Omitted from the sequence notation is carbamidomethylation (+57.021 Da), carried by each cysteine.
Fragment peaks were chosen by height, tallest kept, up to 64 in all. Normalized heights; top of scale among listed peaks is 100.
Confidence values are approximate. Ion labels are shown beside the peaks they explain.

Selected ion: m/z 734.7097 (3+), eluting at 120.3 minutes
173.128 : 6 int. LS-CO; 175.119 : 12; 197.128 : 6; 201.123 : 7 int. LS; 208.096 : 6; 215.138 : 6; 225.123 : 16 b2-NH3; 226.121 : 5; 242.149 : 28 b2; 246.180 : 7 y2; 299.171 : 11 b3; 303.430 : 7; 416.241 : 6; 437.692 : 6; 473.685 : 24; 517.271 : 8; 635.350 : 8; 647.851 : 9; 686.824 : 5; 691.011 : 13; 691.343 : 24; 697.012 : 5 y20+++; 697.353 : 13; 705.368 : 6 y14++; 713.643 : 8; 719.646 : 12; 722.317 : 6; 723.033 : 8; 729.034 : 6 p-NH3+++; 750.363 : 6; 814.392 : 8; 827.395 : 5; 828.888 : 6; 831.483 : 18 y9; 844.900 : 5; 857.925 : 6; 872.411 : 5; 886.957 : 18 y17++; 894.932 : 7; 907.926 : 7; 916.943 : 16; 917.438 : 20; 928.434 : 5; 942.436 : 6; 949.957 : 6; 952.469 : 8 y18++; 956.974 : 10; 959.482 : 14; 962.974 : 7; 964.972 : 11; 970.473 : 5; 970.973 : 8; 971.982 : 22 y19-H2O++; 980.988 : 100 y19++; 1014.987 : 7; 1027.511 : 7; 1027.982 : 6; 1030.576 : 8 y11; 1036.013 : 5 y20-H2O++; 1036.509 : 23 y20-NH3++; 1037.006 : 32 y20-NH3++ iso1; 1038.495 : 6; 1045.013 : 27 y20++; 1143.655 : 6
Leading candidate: IQGMSYLDILAQGGGILSTVK and a calcium ion in place of two protons (+37.947 Da), position not fixed by the fragments
Conf.: toss-up
Precursor neutral mass: 2201.107 Da

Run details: Sample origin: Bacillus atrophaeus ATCC 9372. Digest: trypsin. Spectrometer: Q Exactive HF.